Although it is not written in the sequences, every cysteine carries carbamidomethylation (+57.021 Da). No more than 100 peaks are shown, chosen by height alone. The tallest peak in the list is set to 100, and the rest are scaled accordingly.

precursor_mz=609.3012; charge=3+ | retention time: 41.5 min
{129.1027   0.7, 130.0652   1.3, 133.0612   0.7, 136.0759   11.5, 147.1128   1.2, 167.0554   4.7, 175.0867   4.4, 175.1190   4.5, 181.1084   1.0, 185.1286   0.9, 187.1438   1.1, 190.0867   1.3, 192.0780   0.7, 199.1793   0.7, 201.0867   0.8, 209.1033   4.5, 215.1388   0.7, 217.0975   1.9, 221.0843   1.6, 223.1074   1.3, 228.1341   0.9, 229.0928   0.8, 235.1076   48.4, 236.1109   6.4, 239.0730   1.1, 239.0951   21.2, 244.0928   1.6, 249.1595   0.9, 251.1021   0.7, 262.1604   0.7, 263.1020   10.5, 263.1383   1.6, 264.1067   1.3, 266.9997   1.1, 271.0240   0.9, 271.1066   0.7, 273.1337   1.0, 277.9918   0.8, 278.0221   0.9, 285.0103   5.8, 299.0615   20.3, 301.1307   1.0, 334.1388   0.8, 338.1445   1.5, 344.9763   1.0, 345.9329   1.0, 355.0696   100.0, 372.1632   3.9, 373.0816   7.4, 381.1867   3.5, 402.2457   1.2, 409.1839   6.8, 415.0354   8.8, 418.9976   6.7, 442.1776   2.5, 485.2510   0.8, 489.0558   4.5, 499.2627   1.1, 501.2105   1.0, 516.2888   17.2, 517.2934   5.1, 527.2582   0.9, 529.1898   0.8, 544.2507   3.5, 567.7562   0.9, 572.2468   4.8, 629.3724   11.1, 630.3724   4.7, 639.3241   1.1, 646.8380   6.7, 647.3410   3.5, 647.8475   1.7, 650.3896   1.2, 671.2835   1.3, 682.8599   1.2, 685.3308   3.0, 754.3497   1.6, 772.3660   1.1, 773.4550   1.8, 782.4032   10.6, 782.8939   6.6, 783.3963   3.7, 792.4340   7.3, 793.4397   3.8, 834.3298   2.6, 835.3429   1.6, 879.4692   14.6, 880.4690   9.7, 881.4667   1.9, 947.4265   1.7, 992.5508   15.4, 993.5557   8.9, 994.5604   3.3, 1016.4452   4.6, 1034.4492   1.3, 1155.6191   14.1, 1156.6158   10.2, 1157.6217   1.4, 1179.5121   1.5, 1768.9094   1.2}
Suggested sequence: DFAEAHYLSYLNNLR
P(correct): 99%
Mods: none
Elemental formula: C83H120N22O25
Calculated mass: 1824.8795 Da
Precursor error: +1.2 ppm
Intensity explained: 52%
Bond coverage: 11 of 14
Protein match: Anaphase-promoting complex subunit 5 (ANAPC5, Q9UJX4)
Species: Homo sapiens
Measured neutral mass: 1824.882 Da
Order not fixed by the main ion series: D1-F2, E4-A5, N13-L14
What each peak is: imm Y (136.0759), y1 (175.1190), int. AH-CO (181.1084), int. AE (201.0867), int. AH (209.1033), int. SY-CO (223.1074), int. LN (228.1341), int. NN (229.0928), a2 (235.1076), a2 M+1 (236.1109), int. SY (251.1021), b2 (263.1020), b2 M+1 (264.1067), int. HY-CO (273.1337), int. HY (301.1307), b3 (334.1388), int. EAH (338.1445), int. AHY (372.1632), y3 (402.2457), int. AEAH (409.1839), int. AHYL (485.2510), y4-NH3 (499.2627), int. EAHY (501.2105), y4 (516.2888), y4 M+1 (517.2934), y5 (629.3724), y5 M+1 (630.3724), y10^2 (646.8380), y10^2 M+1 (647.3410), y10^2 M+2 (647.8475), b6 (671.2835), y13^2 (782.4032), y6 (792.4340), y6 M+1 (793.4397), y7 (879.4692), y7 M+1 (880.4690), y7 M+2 (881.4667), b8 (947.4265), y8 (992.5508), y8 M+1 (993.5557), y8 M+2 (994.5604), b9-H2O (1016.4452), b9 (1034.4492), y9 (1155.6191), y9 M+1 (1156.6158), y9 M+2 (1157.6217), b10-H2O (1179.5121)

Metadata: The biological source of the sample is Homo sapiens. Recorded for this sample: run type: fraction series; strain: Hep3B; material: cells; health: hepatocellular carcinoma; method: Q Exactive, data-dependent LC-MS/MS; fraction: fraction 11. The fragments were produced by HCD.